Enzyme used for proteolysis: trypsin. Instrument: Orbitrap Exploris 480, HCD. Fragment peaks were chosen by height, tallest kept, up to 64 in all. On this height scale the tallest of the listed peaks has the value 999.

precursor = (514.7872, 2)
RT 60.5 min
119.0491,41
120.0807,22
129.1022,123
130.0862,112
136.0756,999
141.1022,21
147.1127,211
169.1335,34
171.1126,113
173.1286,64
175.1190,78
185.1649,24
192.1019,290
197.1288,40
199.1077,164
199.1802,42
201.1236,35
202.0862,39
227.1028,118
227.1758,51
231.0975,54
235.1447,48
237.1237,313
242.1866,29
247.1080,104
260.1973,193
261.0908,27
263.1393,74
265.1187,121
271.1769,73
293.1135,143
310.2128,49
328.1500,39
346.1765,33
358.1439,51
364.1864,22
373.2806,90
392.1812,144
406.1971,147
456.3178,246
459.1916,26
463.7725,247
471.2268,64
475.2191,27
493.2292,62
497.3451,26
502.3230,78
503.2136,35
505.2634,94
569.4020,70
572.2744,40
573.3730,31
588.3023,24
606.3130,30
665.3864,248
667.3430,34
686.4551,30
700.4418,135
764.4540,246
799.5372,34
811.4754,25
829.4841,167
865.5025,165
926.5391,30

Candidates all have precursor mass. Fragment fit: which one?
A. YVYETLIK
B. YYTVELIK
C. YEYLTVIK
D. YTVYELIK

(D)
b and y ions matched: 5 for A, 5 for B, 4 for C and 9 for D.

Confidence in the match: secure, 99%
Assigned peaks:
| m/z | ion |
|---|---|
| 129.10 | y1-H2O |
| 130.09 | y1-NH3 |
| 136.08 | imm(Y) |
| 147.11 | y1 |
| 173.13 | TV-CO internal |
| 199.18 | LI-CO internal |
| 201.12 | TV internal |
| 227.18 | LI internal |
| 235.14 | VY-CO internal |
| 237.12 | a2 |
| 242.19 | y2-H2O |
| 247.11 | b2-H2O |
| 260.20 | y2 |
| 263.14 | VY internal |
| 265.12 | b2 |
| 293.11 | YE internal |
| 346.18 | b3-H2O |
| 364.19 | b3 |
| 373.28 | y3 |
| 392.18 | VYE internal |
| 406.20 | YEL internal |
| 493.23 | TVYE internal |
| 502.32 | y4 |
| 505.26 | VYEL internal |
| 665.39 | y5 |
| 764.45 | y6 |
| 865.50 | y7 |
Probably co-isolated: TPEMLPVLK (2+, m/z 514.30): b2 199.11, b3 328.15, y4 456.32, b4 459.19, y5 569.40, b5 572.27, y6 700.44, y7 829.48, y8 926.54